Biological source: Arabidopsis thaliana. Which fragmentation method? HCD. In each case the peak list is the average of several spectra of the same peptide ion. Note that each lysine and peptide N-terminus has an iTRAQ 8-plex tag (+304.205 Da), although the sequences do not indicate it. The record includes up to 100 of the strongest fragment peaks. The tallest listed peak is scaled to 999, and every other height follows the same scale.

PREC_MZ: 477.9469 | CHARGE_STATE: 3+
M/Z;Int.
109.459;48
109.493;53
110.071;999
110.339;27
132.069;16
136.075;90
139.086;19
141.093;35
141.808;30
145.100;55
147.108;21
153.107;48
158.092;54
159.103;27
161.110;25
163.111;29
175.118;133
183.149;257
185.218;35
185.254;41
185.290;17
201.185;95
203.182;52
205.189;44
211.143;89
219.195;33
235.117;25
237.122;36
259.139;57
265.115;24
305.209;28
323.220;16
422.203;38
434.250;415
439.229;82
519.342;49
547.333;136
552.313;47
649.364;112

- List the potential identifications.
  ELVHPIYTR
Reliability: 99%
Alternative assignments: none

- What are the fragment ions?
  110.071 [imm(H)], 434.250 [b1], 183.149 [PI-CO internal], 547.333 [b2], 175.118 [y1], 649.364 [y5], 136.075 [imm(Y)], 211.143 [PI internal], 439.229 [y3], 259.139 [y2-NH3], 158.092 [y1-NH3], 519.342 [a2], 552.313 [y4], 422.203 [y3-NH3], 237.122 [YT-CO internal], 305.209 [cleaved tag], 235.117 [HP internal], 265.115 [YT internal]

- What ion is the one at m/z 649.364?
  The peak at m/z 649.364 is y5: the last 5 residues (PIYTR), charge 1+.

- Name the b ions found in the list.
  b1 and b2.